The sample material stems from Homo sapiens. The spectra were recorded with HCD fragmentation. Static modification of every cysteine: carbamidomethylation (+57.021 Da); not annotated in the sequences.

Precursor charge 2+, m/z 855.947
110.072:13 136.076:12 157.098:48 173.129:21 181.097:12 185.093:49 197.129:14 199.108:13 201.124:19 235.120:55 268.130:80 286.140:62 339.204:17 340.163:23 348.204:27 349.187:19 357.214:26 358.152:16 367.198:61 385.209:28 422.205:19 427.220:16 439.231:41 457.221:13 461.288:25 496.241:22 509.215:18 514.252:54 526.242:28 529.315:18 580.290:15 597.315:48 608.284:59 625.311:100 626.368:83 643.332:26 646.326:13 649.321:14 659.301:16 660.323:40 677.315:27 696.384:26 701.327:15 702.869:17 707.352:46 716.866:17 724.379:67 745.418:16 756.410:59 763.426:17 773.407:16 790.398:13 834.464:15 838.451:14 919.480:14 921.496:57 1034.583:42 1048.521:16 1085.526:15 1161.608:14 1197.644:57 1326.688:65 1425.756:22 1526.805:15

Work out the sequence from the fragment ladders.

Taking the precursor at m/z 855.947 with its charge of 2+, we get a neutral mass of 1709.879 Da.

We read the y series from the C-terminus, starting from water plus a proton (19.018):
y ion 529.315: +510.297 = a gap (residues unknown)
y ion 626.368: +97.053 = P
y ion 763.426: +137.058 = H
y ion 834.464: +71.038 = A
y ion 921.496: +87.032 = S
y ion 1034.583: +113.087 = L/I
y ion 1197.644: +163.061 = Y
y ion 1326.688: +129.044 = E
y ion 1425.756: +99.068 = V
y ion 1526.805: +101.049 = T
How far from the last y ion to MH+? 184.08 = possibly P + S

The b series is read from the N-terminus and starts from a proton (1.007):
b2 185.093: +184.086 = possibly P + S
b3 286.140: +101.047 = T
b4 385.209: +99.069 = V
b5 514.252: +129.043 = E
b6 677.315: +163.063 = Y
b7 790.398: +113.083 = L/I
b ion 1085.526: +295.128 = a gap (residues unknown)

These steps get as far as (184.086 Da)TVEYLSAHP(510.297 Da), leaving the gaps open. Read L as L or I.

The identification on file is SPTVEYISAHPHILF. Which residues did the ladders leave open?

184.086 Da is SP, whose residues add up to 184.085.
510.297 Da is HILF, whose residues add up to 510.295.
Whole peptide: calculated 1709.878 Da, measured 1709.879.

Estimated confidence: secure
Explained peaks: 110.07: imm. H, 136.08: imm. Y, 157.10: a2+, 173.13: int TV-CO, 181.10: int PT-H2O, 185.09: b2+, 199.11: int PT, 201.12: int TV, 235.12: int HP, 268.13: b3-H2O+, 286.14: b3+, 348.20: int PHI, 357.21: a4+, 367.20: b4-H2O+, 385.21: b4+, 427.22: int PTVE, 461.29: int PHIL, 496.24: b5-H2O+, 514.25: b5+, 529.32: y4+, 626.37: y5+, 649.32: a6+, 659.30: b6-H2O+, 660.32: b12++, 677.32: b6+, 716.87: b13++, 763.43: y6+, 773.41: b14++, 790.40: b7+, 834.46: y7+, 921.50: y8+, 1034.58: y9+, 1085.53: b10+, 1197.64: y10+, 1326.69: y11+, 1425.76: y12+, 1526.81: y13+